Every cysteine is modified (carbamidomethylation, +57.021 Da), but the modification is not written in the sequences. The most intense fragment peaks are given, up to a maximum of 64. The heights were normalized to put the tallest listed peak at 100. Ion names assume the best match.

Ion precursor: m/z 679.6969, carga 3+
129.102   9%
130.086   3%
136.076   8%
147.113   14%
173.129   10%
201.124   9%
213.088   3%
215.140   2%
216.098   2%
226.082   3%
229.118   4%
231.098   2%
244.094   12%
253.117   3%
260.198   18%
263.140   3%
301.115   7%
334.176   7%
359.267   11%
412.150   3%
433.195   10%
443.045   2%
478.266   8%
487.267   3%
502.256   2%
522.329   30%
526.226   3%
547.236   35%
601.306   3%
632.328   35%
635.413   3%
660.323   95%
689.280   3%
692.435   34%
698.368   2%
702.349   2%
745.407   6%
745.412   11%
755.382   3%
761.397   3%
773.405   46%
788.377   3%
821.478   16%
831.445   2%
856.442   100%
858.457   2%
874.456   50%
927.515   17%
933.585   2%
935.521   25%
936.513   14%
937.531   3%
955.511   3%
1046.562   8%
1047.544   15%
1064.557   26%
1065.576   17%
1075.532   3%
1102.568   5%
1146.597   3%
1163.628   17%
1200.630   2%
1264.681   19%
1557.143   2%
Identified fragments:
* 129.10 = y1-H2O
* 130.09 = y1-NH3
* 136.08 = imm. Y
* 147.11 = y1
* 173.13 = TV-CO internal
* 201.12 = TV internal
* 215.14 = LT internal
* 216.10 = EN-CO internal
* 226.08 = EN-H2O internal
* 229.12 = VE internal
* 244.09 = EN internal
* 260.20 = y2
* 263.14 = YV internal
* 301.12 = NEG internal
* 334.18 = GIY internal
* 359.27 = y3
* 433.20 = b4
* 478.27 = b9-H2O^2+
* 487.27 = b9^2+
* 502.26 = HHNL internal
* 522.33 = y4
* 547.24 = b5
* 632.33 = a6
* 635.41 = y5
* 660.32 = b6
* 692.44 = y6
* 745.41 = a7
* 773.41 = b7
* 821.48 = y7
* 856.44 = b8-H2O
* 874.46 = b8
* 935.52 = y8
* 955.51 = b9-H2O
* 1046.56 = y9-H2O
* 1047.54 = y9-NH3
* 1064.56 = y9
* 1102.57 = b10
* 1146.60 = y10-NH3
* 1163.63 = y10
* 1264.68 = y11
Potential peptides:
- SAHHNLLTVENEGIYVLK: almost certain, 99%
Calculated mass: 2036.0691 Da; Precursor mass error: -0.1 ppm; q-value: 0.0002; Source protein: Transmembrane protein 87A (LOC113497279, A0A7E5VW43); Position in protein: 144-161; Neutral mass: 2036.069 Da; Residues whose order the peaks leave open: S1-H4

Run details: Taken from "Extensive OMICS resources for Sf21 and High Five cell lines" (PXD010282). Species listed for the study: Spodoptera frugiperda and Trichoplusia ni. Conditions of this sample: strain: High Five; material: cells; extract: tryptic peptides, high pH reversed-phase prefractionated; method: MaxQuant Andromeda peak list, HCD FTMS. Protease: trypsin. Fragment peaks have been charge-reduced to 1+ wherever their charge could be determined.